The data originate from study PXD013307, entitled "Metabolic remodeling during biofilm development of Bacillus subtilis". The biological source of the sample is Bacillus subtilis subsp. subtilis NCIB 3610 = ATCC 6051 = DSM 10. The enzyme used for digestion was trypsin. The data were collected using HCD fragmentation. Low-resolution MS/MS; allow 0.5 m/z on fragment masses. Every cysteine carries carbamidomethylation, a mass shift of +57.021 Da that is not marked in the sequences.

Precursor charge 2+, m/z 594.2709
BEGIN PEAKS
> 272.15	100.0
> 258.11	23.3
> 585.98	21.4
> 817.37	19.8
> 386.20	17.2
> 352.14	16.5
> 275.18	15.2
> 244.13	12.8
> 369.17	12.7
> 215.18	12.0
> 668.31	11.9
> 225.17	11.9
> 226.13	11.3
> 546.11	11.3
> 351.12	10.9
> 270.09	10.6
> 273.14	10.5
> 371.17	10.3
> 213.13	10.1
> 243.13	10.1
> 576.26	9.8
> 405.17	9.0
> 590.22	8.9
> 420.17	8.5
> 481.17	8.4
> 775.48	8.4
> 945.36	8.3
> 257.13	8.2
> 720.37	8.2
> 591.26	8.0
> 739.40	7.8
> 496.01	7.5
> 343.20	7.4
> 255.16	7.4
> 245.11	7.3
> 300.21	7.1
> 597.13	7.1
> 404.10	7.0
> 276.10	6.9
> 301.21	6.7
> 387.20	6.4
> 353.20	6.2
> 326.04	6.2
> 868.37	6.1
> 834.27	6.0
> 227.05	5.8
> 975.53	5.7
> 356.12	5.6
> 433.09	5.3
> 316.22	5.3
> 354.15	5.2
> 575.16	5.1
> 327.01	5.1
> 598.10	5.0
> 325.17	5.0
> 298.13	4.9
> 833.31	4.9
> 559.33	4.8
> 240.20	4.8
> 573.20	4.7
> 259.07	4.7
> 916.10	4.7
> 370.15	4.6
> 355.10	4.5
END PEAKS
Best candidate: PDGTPFEGDPR (confidence 99%)
Modified residues: none
Molecular formula: C51H74N14O19
Precursor error: +1.5 ppm
Explained intensity: 32%
Bonds covered: 7 of 10
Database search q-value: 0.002
Protein's organism: Bacillus subtilis
Residues the ladder does not order: P1-D2, E7-G8, P10-R11
Explained peaks: {"272.15": "y(2)", "817.37": "y(7)", "369.17": "y(3)-18", "270.09": "b(3)", "371.17": "b(4)", "213.13": "b(2)", "720.37": "y(6)", "343.20": "a(4)", "255.16": "y(2)-17", "387.20": "y(3)", "975.53": "y(9)", "573.20": "y(5)"}